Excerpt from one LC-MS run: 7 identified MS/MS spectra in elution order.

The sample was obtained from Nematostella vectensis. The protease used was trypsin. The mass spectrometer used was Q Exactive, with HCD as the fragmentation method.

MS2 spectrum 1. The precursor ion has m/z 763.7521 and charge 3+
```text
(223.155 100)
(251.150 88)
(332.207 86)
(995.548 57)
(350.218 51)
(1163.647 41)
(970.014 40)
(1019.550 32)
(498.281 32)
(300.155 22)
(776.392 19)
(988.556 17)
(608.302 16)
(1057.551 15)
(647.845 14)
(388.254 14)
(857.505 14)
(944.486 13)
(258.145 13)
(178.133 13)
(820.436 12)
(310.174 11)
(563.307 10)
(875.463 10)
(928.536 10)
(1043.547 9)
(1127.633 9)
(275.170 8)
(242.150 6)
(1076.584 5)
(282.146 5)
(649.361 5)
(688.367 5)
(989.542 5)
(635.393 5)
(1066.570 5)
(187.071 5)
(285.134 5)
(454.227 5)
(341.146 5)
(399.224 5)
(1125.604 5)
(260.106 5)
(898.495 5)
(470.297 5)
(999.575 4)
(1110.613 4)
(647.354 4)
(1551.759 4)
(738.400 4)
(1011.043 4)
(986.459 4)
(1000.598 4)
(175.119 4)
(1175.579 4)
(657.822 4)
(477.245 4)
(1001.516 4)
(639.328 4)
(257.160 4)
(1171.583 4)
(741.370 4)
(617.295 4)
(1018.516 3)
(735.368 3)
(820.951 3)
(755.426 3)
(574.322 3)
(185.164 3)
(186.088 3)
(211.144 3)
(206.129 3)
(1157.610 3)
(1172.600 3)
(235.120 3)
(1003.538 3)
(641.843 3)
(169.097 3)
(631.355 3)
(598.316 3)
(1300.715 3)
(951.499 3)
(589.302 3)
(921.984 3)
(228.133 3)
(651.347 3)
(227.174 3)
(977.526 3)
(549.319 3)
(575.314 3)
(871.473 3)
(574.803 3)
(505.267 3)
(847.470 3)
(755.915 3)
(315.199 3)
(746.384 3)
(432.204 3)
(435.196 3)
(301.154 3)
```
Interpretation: HIVPTTPIEHPAPPLNADLQK at M+1 [very high]
Ion assignments: 169.10 [internal PA]; 186.09 [internal NA]; 187.07 [internal AD]; 211.14 [internal PI]; 223.16 [a2]; 228.13 [internal LN]; 235.12 [internal HP]; 242.15 [internal LQ]; 251.15 [b2]; 257.16 [y2-H2O]; 258.15 [y2-NH3]; 275.17 [y2]; 282.15 [internal PTT-H2O]; 300.16 [internal PTT]; 332.21 [b3-H2O]; 350.22 [b3]; 388.25 [y3]; 399.22 [internal VPTT]; 435.20 [internal EHPA]; 477.25 [internal PIEH]; 498.28 [y9 2+]; 563.31 [b10 2+]; 574.32 [y5]; 608.30 [internal PPLNAD]; 631.36 [b6-H2O]; 641.84 [y12-H2O 2+]; 647.35 [b12 2+]; 649.36 [b6]; 688.37 [y6]; 820.44 [y15 2+]; 898.50 [y8]; 970.01 [y18 2+]; 977.53 [y9-H2O]; 988.56 [b9]; 995.55 [y9]; 1011.04 [y19-NH3 2+]; 1019.55 [y19 2+]; 1066.57 [y10]; 1125.60 [b10]; 1163.65 [y11]; 1300.72 [y12]

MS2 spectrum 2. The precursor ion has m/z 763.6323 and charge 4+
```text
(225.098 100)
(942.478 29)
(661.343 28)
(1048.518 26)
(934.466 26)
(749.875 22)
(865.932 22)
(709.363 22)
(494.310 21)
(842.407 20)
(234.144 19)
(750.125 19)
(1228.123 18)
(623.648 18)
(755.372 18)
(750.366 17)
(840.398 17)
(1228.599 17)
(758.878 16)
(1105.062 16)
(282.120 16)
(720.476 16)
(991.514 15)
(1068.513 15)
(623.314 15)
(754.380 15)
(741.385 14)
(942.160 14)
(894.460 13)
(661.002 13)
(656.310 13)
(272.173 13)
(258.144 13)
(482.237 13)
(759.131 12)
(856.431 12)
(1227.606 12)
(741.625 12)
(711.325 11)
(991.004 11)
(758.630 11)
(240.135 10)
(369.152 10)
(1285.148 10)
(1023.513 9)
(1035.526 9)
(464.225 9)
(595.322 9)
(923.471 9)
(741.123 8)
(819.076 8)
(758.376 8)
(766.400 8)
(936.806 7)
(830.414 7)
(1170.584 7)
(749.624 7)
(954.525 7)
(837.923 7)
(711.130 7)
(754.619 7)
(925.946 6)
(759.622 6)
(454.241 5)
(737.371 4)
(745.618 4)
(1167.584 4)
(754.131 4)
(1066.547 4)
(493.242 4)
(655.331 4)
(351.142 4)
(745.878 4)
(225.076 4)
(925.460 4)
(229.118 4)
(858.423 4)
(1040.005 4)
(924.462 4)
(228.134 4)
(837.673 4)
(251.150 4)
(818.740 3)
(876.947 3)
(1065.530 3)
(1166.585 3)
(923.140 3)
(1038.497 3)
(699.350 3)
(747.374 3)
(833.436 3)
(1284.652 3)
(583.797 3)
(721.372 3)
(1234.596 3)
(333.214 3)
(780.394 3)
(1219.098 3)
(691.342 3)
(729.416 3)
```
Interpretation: SHGSIINMIDIHAERPLANHSVYC[+57.0215]VSK at M+3 [very high]
Ion assignments: 225.10 [b2]; 228.13 [internal IN]; 229.12 [internal ID]; 234.14 [y2]; 240.14 [internal GSI-H2O]; 251.15 [internal IH]; 258.14 [internal GSI]; 282.12 [b3]; 333.21 [y3]; 351.14 [b4-H2O]; 369.15 [b4]; 454.24 [a5]; 464.23 [b5-H2O]; 482.24 [b5]; 493.24 [y4]; 595.32 [b6]; 623.31 [y16 3+]; 623.65 [y16 3+ isotope]; 656.31 [y5]; 661.00 [y17 3+]; 691.34 [b7-H2O]; 699.35 [y18 3+]; 709.36 [b7]; 737.37 [y6-H2O]; 741.12 [y26 4+]; 755.37 [y6]; 758.38 [precursor-H2O 4+]; 758.63 [precursor-NH3 4+]; 758.88 [precursor-NH3 4+ isotope]; 759.13 [precursor-NH3 4+ 2nd isotope]; 818.74 [y21 3+]; 819.08 [y21 3+ isotope]; 830.41 [y14 2+]; 837.92 [b15 2+]; 840.40 [b8]; 842.41 [y7]; 856.43 [y22 3+]; 865.93 [y15 2+]; 923.14 [y24 3+]; 923.47 [y24 3+ isotope]; 925.46 [y16-H2O 2+]; 925.95 [y16-NH3 2+]; 934.47 [y16 2+]; 942.16 [y25 3+]; 991.00 [y17 2+]; 991.51 [y17 2+ isotope]; 1035.53 [b19 2+]; 1040.01 [y18-NH3 2+]; 1048.52 [y18 2+]; 1068.51 [b10]; 1105.06 [y19 2+]; 1170.58 [y20 2+]; 1219.10 [y21-NH3 2+]; 1227.61 [y21 2+]

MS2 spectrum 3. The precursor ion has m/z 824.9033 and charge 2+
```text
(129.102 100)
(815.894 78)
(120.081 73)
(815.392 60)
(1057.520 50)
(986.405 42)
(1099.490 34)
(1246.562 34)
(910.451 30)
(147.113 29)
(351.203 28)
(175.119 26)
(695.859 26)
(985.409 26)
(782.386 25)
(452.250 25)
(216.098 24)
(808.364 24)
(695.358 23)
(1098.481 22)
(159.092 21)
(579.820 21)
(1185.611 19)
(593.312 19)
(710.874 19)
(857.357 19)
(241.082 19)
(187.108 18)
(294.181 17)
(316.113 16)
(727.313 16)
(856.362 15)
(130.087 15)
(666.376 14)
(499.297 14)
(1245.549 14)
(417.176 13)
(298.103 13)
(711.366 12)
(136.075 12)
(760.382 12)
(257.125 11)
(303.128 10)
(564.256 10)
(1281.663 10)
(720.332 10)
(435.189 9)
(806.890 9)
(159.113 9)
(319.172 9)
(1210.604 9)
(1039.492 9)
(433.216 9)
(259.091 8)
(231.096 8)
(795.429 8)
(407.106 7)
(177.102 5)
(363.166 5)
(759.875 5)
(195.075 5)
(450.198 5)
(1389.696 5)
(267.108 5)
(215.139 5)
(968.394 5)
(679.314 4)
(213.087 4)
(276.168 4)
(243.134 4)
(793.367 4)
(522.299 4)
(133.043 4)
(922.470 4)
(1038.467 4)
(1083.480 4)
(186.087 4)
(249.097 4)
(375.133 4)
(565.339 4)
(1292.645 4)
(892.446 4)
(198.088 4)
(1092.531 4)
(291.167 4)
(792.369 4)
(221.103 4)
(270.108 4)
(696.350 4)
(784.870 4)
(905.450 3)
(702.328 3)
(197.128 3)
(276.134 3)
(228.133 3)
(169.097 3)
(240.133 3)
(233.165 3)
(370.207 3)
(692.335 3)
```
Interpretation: EEGFKFDETLTGFK at M+1 [very high]
Ion assignments: 120.08 [immonium F]; 129.10 [y1-H2O]; 130.09 [y1-NH3]; 147.11 [y1]; 197.13 [internal TL-H2O]; 215.14 [internal TL]; 231.10 [a2]; 241.08 [b2-H2O]; 259.09 [b2]; 276.17 [y2-H2O]; 294.18 [y2]; 298.10 [b3-H2O]; 316.11 [b3]; 351.20 [y3]; 452.25 [y4]; 565.34 [y5]; 593.31 [y10 2+]; 666.38 [y6]; 695.36 [y12 2+]; 695.86 [y12 2+ isotope]; 720.33 [b6-H2O]; 759.88 [y13 2+]; 760.38 [y13 2+ isotope]; 795.43 [y7]; 815.39 [precursor-H2O 2+]; 815.89 [precursor-NH3 2+]; 892.45 [y8-H2O]; 910.45 [y8]; 1039.49 [y9-H2O]; 1057.52 [y9]; 1083.48 [b9]; 1185.61 [y10]; 1389.70 [y12]

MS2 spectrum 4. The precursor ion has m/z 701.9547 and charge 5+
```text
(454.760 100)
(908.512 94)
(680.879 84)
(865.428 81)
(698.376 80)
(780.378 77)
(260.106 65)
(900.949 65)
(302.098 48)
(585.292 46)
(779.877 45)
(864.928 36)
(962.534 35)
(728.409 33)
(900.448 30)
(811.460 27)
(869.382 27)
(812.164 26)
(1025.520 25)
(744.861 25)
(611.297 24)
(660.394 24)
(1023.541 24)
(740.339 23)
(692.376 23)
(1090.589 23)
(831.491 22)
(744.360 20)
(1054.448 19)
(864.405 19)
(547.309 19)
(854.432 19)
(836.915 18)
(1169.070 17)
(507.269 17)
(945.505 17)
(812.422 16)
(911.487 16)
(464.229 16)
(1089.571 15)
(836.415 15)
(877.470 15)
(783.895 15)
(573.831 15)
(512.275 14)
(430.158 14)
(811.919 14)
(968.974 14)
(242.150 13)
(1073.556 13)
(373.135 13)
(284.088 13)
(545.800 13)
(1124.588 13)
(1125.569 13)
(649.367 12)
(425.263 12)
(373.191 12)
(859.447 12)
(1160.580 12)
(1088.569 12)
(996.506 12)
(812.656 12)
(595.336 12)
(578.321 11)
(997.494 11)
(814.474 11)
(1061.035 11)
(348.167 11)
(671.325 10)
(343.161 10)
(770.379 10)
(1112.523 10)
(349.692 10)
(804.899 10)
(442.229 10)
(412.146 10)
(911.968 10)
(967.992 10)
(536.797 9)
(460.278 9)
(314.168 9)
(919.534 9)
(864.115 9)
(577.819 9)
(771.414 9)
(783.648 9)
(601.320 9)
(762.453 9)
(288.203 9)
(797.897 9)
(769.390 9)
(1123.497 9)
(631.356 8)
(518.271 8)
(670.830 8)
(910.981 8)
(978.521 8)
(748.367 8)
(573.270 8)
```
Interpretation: C[+57.0215]VLGAQHPEMPPVVTHNVLNDATDPILC[+57.0215]HIR at M+2 [high]
Ion assignments: 242.15 [internal LGA]; 260.11 [b2]; 288.20 [y2]; 343.16 [internal LND]; 349.69 [y5 2+]; 373.19 [b3]; 425.26 [y3]; 442.23 [internal VLND]; 454.76 [y7 2+]; 512.28 [y8 2+]; 585.29 [y4]; 611.30 [b6-H2O]; 631.36 [internal PPVVTH]; 698.38 [y5]; 769.39 [y13 2+]; 770.38 [b21 3+]; 811.46 [y6]; 908.51 [y7]; 1023.54 [y8]; 1025.52 [y27 3+]; 1123.50 [b10]; 1124.59 [y9]

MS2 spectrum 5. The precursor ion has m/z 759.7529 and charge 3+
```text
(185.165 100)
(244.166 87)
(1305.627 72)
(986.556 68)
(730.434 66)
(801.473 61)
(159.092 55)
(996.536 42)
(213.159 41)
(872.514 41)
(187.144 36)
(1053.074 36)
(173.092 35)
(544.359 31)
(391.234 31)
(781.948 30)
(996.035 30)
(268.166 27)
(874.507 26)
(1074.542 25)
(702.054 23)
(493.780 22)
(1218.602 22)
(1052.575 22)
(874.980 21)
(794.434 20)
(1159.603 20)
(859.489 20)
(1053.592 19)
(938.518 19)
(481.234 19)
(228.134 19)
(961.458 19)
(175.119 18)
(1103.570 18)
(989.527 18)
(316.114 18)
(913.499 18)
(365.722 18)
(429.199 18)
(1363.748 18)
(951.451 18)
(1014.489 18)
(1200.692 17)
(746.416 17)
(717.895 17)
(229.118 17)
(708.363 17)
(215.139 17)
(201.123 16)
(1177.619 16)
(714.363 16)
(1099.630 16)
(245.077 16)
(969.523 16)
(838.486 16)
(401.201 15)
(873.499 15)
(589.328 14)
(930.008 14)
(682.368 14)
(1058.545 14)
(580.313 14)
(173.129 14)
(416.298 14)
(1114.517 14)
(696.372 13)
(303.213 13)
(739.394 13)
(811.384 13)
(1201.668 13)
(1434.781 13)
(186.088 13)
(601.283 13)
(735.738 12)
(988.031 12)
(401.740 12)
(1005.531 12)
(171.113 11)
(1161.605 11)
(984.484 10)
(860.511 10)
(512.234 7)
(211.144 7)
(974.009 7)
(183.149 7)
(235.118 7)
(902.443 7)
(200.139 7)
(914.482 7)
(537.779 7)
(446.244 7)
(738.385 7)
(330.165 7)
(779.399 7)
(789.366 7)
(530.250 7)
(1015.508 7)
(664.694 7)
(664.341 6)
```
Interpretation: ATLDEALKAYTINAAWQLRK at M+1 [very high]
Ion assignments: 159.09 [immonium W]; 173.09 [b2]; 186.09 [internal NA]; 187.14 [internal TL-CO]; 200.14 [y3-NH3 2+]; 201.12 [internal LD-CO]; 215.14 [internal TL]; 228.13 [internal IN]; 229.12 [internal LD]; 245.08 [internal DE]; 268.17 [b3-H2O]; 303.21 [y2]; 316.11 [internal DEA]; 330.17 [internal TLD]; 365.72 [y5 2+]; 401.20 [b4]; 416.30 [y3]; 429.20 [internal LDEA]; 493.78 [y8 2+]; 512.23 [b5-H2O]; 530.25 [b5]; 544.36 [y4]; 580.31 [b11-H2O 2+]; 601.28 [b6]; 682.37 [y11 2+]; 702.05 [y18 3+]; 714.36 [b7]; 717.90 [y12 2+]; 730.43 [y5]; 735.74 [y19 3+]; 738.39 [b14 2+]; 781.95 [y13 2+]; 801.47 [y6]; 838.49 [y14 2+]; 872.51 [y7]; 913.50 [b9]; 930.01 [y16-NH3 2+]; 938.52 [y16 2+]; 969.52 [y8-NH3]; 986.56 [y8]; 996.04 [y17 2+]; 996.54 [y17 2+ isotope]; 1052.58 [y18 2+]; 1053.07 [y18 2+ isotope]; 1058.55 [b10-H2O]; 1099.63 [y9]; 1159.60 [b11-H2O]; 1177.62 [b11]; 1200.69 [y10]; 1363.75 [y11]; 1434.78 [y12]

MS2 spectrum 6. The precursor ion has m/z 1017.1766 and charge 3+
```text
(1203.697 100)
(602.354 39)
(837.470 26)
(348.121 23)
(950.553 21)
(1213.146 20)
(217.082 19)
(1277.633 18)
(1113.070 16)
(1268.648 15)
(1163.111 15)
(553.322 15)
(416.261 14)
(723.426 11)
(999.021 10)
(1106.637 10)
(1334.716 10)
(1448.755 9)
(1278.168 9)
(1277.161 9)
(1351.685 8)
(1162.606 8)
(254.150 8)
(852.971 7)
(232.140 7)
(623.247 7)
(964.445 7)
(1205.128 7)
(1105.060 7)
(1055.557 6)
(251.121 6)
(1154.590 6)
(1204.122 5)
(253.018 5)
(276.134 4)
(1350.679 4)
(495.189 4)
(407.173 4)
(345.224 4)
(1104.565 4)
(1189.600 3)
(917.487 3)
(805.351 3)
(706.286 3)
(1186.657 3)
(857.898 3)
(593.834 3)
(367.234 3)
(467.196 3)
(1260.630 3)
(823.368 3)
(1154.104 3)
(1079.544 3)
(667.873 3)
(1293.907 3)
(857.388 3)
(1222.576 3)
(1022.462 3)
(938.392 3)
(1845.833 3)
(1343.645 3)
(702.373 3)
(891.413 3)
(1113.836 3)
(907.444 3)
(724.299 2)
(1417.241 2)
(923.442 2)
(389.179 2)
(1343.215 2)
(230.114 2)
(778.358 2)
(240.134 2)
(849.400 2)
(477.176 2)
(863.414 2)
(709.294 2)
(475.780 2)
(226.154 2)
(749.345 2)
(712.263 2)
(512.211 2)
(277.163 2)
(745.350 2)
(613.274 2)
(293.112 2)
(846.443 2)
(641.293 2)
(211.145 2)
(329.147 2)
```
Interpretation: TDMFQTVDLYEKQNMPGVINGIHALGR at M+2 [very high]
Ion assignments: 217.08 [b2]; 230.11 [internal QT]; 232.14 [y2]; 254.15 [internal PGV]; 276.13 [internal FQ]; 277.16 [y5 2+]; 293.11 [internal YE]; 345.22 [y3]; 348.12 [b3]; 367.23 [internal PGVI]; 407.17 [internal MFQ]; 416.26 [y4]; 467.20 [a4]; 475.78 [y9 2+]; 477.18 [b4-H2O]; 495.19 [b4]; 553.32 [y5]; 593.83 [y12-NH3 2+]; 602.35 [y12 2+]; 623.25 [b5]; 667.87 [y13 2+]; 706.29 [b6-H2O]; 723.43 [y7]; 724.30 [b6]; 805.35 [b7-H2O]; 823.37 [b7]; 837.47 [y8]; 852.97 [y16 2+]; 857.39 [b14 2+]; 917.49 [y17 2+]; 938.39 [b8]; 950.55 [y9]; 999.02 [y18 2+]; 1055.56 [y19 2+]; 1104.57 [y20-NH3 2+]; 1105.06 [y20-NH3 2+ isotope]; 1106.64 [y11]; 1113.07 [y20 2+]; 1154.10 [y21-NH3 2+]; 1162.61 [y21 2+]; 1163.11 [y21 2+ isotope]; 1186.66 [y12-NH3]; 1203.70 [y12]; 1204.12 [y22-H2O 2+]; 1213.15 [y22 2+]; 1268.65 [y23-NH3 2+]; 1277.16 [y23 2+]; 1334.72 [y13]; 1343.65 [b24-NH3 2+]; 1350.68 [y24 2+]; 1448.76 [y14]

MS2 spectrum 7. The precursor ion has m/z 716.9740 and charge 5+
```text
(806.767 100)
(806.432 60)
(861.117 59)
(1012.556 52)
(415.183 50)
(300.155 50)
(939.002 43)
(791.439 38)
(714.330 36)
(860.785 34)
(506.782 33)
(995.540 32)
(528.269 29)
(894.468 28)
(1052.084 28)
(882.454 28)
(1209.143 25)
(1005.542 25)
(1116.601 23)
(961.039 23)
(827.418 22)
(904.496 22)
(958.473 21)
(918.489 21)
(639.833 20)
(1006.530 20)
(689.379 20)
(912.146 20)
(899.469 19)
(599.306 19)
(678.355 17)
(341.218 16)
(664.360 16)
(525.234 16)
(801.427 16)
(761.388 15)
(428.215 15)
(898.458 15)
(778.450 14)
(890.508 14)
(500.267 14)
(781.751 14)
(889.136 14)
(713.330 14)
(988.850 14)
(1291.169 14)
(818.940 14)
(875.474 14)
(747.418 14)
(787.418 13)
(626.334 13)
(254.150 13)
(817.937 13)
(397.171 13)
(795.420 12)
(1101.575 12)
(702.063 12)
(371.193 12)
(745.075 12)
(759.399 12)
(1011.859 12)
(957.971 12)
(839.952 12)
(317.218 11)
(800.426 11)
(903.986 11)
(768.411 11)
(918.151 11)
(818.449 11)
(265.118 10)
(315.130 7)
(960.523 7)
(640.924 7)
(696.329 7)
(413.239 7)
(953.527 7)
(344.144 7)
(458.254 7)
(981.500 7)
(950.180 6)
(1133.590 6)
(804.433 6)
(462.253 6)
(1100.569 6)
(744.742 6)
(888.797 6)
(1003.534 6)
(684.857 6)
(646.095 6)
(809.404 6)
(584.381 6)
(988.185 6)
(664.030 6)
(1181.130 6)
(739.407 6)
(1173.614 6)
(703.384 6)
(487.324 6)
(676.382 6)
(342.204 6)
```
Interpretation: ADLDLADLATYGQELLLEIKDHEPHYQGIVAK at M+2 [high]
Ion assignments: 265.12 [internal TY]; 300.16 [b3]; 315.13 [internal GQE]; 317.22 [y3]; 341.22 [internal GIVA]; 342.20 [internal LDL]; 344.14 [internal DLD]; 371.19 [internal QEL]; 397.17 [b4-H2O]; 413.24 [internal LDLA]; 415.18 [b4]; 428.22 [internal GQEL]; 458.25 [y8 2+]; 487.32 [y5]; 506.78 [y9 2+]; 528.27 [b5]; 599.31 [b6]; 626.33 [y16 3+]; 639.83 [y11 2+]; 664.03 [y17 3+]; 664.36 [y17 3+ isotope]; 714.33 [b7]; 744.74 [y19 3+]; 745.08 [y19 3+ isotope]; 761.39 [y13 2+]; 778.45 [y7]; 787.42 [y20 3+]; 806.43 [y21 3+]; 806.77 [y21 3+ isotope]; 809.40 [b8-H2O]; 817.94 [y14 2+]; 827.42 [b8]; 860.79 [y22 3+]; 861.12 [y22 3+ isotope]; 882.45 [y15 2+]; 894.47 [y23 3+]; 898.46 [b9]; 899.47 [b9 isotope]; 918.15 [y24 3+]; 918.49 [y24 3+ isotope]; 939.00 [y16 2+]; 995.54 [y17 2+]; 1012.56 [y9]; 1052.08 [y18 2+]; 1116.60 [y19 2+]; 1209.14 [y21 2+]